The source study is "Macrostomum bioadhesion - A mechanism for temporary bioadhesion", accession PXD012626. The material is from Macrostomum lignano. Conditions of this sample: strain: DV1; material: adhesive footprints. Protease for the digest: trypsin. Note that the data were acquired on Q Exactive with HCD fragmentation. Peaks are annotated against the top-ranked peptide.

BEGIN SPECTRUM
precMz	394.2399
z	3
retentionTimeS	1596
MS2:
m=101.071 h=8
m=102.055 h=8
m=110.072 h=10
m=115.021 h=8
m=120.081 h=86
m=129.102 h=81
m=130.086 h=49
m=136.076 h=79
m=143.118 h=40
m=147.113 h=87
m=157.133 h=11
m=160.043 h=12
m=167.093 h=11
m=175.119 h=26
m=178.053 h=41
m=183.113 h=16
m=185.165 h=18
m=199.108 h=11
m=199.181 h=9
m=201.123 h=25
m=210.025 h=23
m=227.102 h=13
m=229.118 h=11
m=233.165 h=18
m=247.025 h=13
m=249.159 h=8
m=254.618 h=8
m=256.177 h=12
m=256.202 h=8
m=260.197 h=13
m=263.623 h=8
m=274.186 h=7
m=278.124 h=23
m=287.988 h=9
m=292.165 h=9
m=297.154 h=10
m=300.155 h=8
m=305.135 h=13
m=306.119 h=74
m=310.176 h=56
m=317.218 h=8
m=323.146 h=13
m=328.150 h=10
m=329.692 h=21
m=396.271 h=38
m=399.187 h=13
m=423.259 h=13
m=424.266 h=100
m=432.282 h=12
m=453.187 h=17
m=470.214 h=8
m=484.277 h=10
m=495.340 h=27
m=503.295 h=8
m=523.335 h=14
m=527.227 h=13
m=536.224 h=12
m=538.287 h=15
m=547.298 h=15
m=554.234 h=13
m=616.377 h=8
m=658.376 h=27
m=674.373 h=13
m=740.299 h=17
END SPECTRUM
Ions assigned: 102.055 is imm E, 120.081 is b2-NH3++, 129.102 is y1-H2O, 130.086 is y1-NH3, 147.113 is y1, 256.177 is b2, 260.197 is y2, 328.150 is int PET, 329.692 is y6++, 396.271 is a4, 399.187 is int PETA, 424.266 is b4, 432.282 is y4, 495.340 is a5, 523.335 is b5, 658.376 is y6
Possible identities:
#1 RVPAVPETALK (very strong, 99%)
Modified residues: none
Molecular formula: C53H93N15O15
Monoisotopic mass: 1179.6976 Da
Mass error: +0.3 ppm
Bonds covered: 6 of 10
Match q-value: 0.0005